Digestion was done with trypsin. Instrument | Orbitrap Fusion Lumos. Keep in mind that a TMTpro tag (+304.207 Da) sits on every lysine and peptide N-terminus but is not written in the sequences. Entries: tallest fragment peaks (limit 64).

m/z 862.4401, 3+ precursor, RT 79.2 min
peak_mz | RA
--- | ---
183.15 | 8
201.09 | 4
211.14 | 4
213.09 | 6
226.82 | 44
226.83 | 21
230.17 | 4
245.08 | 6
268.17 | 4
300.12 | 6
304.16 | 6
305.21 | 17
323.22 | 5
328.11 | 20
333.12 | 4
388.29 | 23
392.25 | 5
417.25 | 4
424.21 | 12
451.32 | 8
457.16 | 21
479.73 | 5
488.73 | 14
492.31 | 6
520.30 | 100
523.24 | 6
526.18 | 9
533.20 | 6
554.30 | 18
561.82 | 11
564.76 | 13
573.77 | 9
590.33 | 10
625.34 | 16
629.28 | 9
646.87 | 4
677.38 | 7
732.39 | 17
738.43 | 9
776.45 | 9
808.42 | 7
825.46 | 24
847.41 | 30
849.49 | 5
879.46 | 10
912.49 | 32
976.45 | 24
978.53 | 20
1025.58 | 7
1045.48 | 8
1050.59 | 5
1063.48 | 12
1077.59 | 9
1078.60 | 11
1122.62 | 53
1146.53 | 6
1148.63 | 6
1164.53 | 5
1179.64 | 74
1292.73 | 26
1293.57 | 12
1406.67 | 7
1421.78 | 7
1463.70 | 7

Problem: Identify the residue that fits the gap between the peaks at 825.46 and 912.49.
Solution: The distance between the peaks is 87.03, which fits the residue mass of serine (S), 87.03.

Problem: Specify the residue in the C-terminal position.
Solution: R = arginine.

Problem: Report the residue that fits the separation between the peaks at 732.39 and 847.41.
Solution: The separation is 115.02, consistent with aspartate (D) at residue mass 115.03.

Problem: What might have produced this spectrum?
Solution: SGAPDDESTELGPLSSLAHLER
ID confidence: 0.99
Other possibilities: none in contention

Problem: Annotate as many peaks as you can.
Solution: 183.15: internal-PL-28, 211.14: internal-PL, 213.09: internal-PD, 245.08: internal-DE, 268.17: internal-LGP, 304.16: y_2, 305.21: whole tag, 328.11: internal-PDD, 392.25: b_1, 417.25: y_3, 457.16: internal-PDDE, 492.31: a_3, 520.30: b_3, 554.30: y_4, 561.82: y_10^2, 590.33: y_11^2, 625.34: y_5, 646.87: y_12^2, 732.39: b_5, 738.43: y_6, 825.46: y_7, 847.41: b_6, 912.49: y_8, 976.45: b_7, 1025.58: y_9, 1045.48: b_8-18, 1063.48: b_8, 1122.62: y_10, 1146.53: b_9-18, 1164.53: b_9, 1179.64: y_11, 1292.73: y_12, 1293.57: b_10, 1406.67: b_11, 1421.78: y_13, 1463.70: b_12

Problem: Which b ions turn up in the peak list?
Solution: b1, b3, b5, b6, b7, b8, b9, b10, b11 and b12.

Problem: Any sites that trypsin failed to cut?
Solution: Count: 0.